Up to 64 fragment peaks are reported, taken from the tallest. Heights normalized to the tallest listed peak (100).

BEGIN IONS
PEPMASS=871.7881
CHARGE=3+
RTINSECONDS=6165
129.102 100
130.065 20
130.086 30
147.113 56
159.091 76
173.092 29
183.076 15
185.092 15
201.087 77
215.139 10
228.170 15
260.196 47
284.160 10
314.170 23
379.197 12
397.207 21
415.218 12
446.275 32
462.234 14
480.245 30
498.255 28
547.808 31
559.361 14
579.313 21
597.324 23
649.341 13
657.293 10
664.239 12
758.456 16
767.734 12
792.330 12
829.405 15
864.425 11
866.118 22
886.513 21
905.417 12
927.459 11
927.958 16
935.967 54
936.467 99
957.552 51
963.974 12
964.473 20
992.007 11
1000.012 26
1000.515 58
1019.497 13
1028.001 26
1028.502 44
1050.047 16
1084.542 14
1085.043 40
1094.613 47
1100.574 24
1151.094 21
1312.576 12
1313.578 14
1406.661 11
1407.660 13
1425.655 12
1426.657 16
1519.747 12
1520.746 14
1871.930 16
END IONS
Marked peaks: 129.10 = y1-H2O+; 936.47 = y15++ 13C; 201.09 = b2+; 159.09 = Imm-W; 1000.52 = y16++ 13C; 147.11 = y1+; 935.97 = y15++; 957.55 = y8+; 1094.61 = y9+; 260.20 = y2+; 1028.50 = b18++ 13C; 446.28 = y3+; 547.81 = y9++; 130.09 = y1-NH3+; 173.09 = a2+; 498.26 = b5-H2O+; 1000.01 = y16++; 1028.00 = b18++; 314.17 = b3+; 597.32 = b6-H2O+; 866.12 = precursor-NH3+++; 886.51 = y7+; 397.21 = b4-H2O+; 964.47 = b17++ 13C; 758.46 = y6+; 927.96 = y15-NH3++ 13C; 183.08 = b2-H2O+; 228.17 = VK internal; 559.36 = y4+; 1520.75 = b13+ 13C; 1084.54 = b19++; 1019.50 = b18-NH3++; 1407.66 = b12+ 13C; 415.22 = b4+; 664.24 = PYC[+57.0215]NE internal; 1519.75 = b13+; 963.97 = b17++; 1406.66 = b12+; 864.43 = b15++; 927.46 = y15-NH3++; 215.14 = LT internal
Assignment: EALTTVKPYC[+57.0215]NEIHAQAQLWLK, firm
Modifications: carbamidomethylation on C10 | Calculated monoisotopic mass: 2612.3421 Da | Intensity explained: 77% | Bond coverage: 15 of 21 | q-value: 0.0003 | Cleavage: one end was not made by the enzyme | Order taken from the database: E1-A2, T5-V6, P8-E12

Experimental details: The digestion used trypsin. Mass spectrometer: Orbitrap Exploris 480. Fragmentation method: HCD.